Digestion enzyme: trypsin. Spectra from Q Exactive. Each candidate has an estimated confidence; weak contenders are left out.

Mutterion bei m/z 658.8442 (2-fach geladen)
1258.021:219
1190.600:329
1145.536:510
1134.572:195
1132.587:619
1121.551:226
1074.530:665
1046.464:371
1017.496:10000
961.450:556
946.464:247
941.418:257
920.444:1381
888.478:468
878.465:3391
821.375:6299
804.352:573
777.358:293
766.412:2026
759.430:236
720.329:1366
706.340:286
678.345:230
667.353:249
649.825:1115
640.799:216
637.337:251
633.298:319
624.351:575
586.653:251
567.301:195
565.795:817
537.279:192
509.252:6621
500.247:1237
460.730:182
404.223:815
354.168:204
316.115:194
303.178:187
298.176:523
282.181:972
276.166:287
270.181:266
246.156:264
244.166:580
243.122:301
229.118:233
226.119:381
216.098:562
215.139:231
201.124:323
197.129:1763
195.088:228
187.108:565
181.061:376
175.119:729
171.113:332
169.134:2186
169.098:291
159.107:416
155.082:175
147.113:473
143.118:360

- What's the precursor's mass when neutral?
  Evaluating 2 × (m/z − 1.00728) gives 1315.674 Da.

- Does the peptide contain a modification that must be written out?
  The answer is no.

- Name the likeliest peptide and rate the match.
  #1 VSIPVTSNDASAR: almost certain

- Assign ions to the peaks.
  169.098 (b2-H2O+) | 169.134 (internal PV-CO) | 175.119 (y1+) | 187.108 (b2+) | 197.129 (internal PV) | 201.124 (internal SI) | 246.156 (y2+) | 282.181 (b3-H2O+) | 298.176 (internal SIP) | 404.223 (y4+) | 460.730 (y9++) | 500.247 (y10-H2O++) | 509.252 (y10++) | 565.795 (y11++) | 633.298 (y6+) | 720.329 (y7+) | 804.352 (y8-NH3+) | 821.375 (y8+) | 920.444 (y9+) | 1017.496 (y10+)